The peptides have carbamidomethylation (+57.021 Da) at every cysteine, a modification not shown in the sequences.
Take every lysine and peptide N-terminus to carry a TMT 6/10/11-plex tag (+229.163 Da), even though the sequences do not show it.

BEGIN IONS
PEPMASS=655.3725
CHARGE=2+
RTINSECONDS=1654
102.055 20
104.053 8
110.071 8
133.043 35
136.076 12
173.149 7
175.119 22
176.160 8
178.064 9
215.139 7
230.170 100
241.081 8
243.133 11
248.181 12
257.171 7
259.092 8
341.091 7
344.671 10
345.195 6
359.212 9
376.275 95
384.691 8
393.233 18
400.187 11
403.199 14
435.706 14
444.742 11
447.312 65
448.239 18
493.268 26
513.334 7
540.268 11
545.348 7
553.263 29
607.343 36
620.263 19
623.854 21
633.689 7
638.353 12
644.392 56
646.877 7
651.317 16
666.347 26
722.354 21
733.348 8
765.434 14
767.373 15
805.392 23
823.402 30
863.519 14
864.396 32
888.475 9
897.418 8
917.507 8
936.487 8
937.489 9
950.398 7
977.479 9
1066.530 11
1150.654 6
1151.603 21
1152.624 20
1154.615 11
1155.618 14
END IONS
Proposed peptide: YCLPGGGK 0.90
Modified residues: only the fixed ones
Precursor error: +2.9 ppm
Explained intensity: 34%
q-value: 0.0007
Protein match: Transcriptional repressor (DQK91_17465, A0A6P1ZGG3)
Residues: 85-92
Organism: Oceanidesulfovibrio marinus
Measured neutral mass: 1308.730 Da
Ions assigned: 133.04: imm. C(cam) | 136.08: imm. Y | 230.17: intact tag | 376.28: y1+ | 393.23: b1+ | 553.26: b2+ | 638.35: a3+ | 644.39: y5+ | 666.35: b3+ | 917.51: y7+

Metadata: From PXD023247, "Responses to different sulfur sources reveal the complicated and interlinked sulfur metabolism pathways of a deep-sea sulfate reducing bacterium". Sample source (organism): Oceanidesulfovibrio marinus. Sample details: run type: fraction series; strain: CS1; material: cells. The peptides result from digestion with trypsin. Tandem mass spectra were obtained on Q Exactive Plus by means of HCD fragmentation.